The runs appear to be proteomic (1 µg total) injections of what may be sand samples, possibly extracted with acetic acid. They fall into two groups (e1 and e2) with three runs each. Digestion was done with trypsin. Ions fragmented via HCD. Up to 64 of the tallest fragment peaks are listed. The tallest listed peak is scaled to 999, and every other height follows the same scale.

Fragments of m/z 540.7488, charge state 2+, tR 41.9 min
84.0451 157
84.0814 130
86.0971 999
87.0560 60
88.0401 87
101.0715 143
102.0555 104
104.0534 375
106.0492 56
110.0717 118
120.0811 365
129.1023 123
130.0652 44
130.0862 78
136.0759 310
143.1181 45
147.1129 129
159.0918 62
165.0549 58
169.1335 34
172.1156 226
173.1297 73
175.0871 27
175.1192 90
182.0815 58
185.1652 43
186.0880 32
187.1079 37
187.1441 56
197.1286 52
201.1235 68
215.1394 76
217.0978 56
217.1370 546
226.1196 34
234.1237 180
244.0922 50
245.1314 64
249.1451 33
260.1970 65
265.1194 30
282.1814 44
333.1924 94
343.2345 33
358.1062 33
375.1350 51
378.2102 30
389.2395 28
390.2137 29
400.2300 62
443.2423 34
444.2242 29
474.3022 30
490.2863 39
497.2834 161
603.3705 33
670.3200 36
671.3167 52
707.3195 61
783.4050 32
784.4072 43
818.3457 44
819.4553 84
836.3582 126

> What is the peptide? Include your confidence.
MIEMDQWK (confidence 99%)

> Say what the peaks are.
imm(E-H2O) 84.0451; imm(K-NH3) 84.0814; imm(L/I) 86.0971; imm(D) 88.0401; imm(Q) 101.0715; imm(E) 102.0555; imm(M) 104.0534; y1-H2O 129.1023; y1-NH3 130.0862; y1 147.1129; imm(W) 159.0918; a2 217.1370; b2 245.1314; y2 333.1924; internal MDQ 375.1350; y3-H2O 443.2423; y3-NH3 444.2242; y5 707.3195; y6-H2O 818.3457; y6 836.3582